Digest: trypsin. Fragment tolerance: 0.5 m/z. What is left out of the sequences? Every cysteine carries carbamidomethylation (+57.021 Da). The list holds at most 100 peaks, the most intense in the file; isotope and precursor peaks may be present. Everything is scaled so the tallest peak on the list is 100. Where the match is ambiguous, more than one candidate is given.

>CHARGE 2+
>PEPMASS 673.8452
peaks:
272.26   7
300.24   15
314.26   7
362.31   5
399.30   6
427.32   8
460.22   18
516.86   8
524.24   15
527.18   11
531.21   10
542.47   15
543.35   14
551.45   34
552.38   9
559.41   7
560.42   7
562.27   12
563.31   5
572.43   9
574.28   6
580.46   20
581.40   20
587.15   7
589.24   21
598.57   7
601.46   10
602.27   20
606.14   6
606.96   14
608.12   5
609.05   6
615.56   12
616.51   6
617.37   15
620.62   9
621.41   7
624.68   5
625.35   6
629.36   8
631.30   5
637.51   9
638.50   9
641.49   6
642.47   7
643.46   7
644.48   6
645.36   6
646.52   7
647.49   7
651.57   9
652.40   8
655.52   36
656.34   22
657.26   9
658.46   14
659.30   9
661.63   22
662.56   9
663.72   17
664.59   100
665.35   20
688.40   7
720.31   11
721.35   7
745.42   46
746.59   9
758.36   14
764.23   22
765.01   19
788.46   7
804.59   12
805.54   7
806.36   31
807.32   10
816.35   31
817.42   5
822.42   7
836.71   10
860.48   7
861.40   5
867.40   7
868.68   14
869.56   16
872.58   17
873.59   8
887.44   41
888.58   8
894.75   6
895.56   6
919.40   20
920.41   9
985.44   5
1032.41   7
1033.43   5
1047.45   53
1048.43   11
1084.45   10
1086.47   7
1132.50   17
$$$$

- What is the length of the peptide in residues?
  13 residues.

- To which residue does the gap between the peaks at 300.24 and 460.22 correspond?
  The gap equals 159.98 and corresponds to cysteine (C) with carbamidomethylation, which has a residue mass of 160.03.

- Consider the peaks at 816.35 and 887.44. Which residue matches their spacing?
  A gap of 71.09 fits alanine (A), residue mass 71.04.

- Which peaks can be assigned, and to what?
  272.26 -> a2 | 300.24 -> b2 | 362.31 -> y4 | 460.22 -> b3 | 524.24 -> y11++ | 531.21 -> b4 | 574.28 -> a5 | 589.24 -> y6 | 602.27 -> b5 | 617.37 -> y12++ | 631.30 -> a6 | 664.59 -> prec-H2O++ | 688.40 -> y7 | 745.42 -> y8 | 746.59 -> y8 M+1 | 758.36 -> b7 | 816.35 -> y9 | 817.42 -> y9 M+1 | 887.44 -> y10 | 888.58 -> y10 M+1 | 985.44 -> b9 | 1047.45 -> y11 | 1048.43 -> y11 M+1 | 1086.47 -> b10

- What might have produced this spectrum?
    IWCAAGVNLTGGK (very strong)

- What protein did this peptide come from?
  C-jun-amino-terminal kinase-interacting protein 4 (CGI_10006022, K1P9J9), residues 864 to 876 (not unique: other genes encoding it, 1).

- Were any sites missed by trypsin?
  No missed cleavages.

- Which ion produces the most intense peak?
  That's prec-H2O++ at m/z 664.59, in other words the whole peptide after loss of water.

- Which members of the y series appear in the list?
  y4, y6, y7, y8, y9, y10, y11 and y12.